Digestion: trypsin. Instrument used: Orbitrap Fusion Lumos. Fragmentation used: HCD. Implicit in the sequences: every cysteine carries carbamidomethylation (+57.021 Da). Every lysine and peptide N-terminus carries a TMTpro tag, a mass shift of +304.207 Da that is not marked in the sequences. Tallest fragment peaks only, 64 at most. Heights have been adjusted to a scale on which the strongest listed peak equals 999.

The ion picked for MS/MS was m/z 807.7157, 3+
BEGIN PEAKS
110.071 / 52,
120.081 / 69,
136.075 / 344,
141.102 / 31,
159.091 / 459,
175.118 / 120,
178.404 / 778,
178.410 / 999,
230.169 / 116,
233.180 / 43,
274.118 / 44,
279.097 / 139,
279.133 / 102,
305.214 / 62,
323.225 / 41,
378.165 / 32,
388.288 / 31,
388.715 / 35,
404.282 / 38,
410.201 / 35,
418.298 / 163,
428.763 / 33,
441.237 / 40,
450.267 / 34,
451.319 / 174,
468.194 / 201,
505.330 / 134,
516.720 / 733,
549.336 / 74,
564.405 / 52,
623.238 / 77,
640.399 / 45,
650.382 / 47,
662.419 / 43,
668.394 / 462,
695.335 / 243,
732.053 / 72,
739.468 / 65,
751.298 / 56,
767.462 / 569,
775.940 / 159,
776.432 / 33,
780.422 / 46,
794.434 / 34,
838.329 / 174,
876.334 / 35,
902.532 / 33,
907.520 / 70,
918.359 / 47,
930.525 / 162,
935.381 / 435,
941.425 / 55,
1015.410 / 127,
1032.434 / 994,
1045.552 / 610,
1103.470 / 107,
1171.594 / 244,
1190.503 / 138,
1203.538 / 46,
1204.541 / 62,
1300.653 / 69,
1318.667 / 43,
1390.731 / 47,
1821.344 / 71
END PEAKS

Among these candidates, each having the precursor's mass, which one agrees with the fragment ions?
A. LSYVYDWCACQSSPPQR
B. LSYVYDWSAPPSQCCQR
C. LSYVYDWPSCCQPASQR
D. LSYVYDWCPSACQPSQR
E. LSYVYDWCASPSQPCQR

(B)

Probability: 99%
Assigned peaks:
ion	m/z
imm. Y	136.075
imm. W	159.091
y1	175.118
int WS	274.118
int YD	279.097
tag ion	305.214
int VYD	378.165
int PPSQ	410.201
b1	418.298
y7(2+)	468.194
b2	505.330
y8(2+)	516.720
y4	623.238
a3	640.399
b3-H2O	650.382
b3	668.394
a4	739.468
y5	751.298
b4	767.462
y6	838.329
a5	902.532
y7-NH3	918.359
b5	930.525
y7	935.381
y8-NH3	1015.410
y8	1032.434
b6	1045.552
y9	1103.470
y10	1190.503
b8-H2O	1300.653
b8	1318.667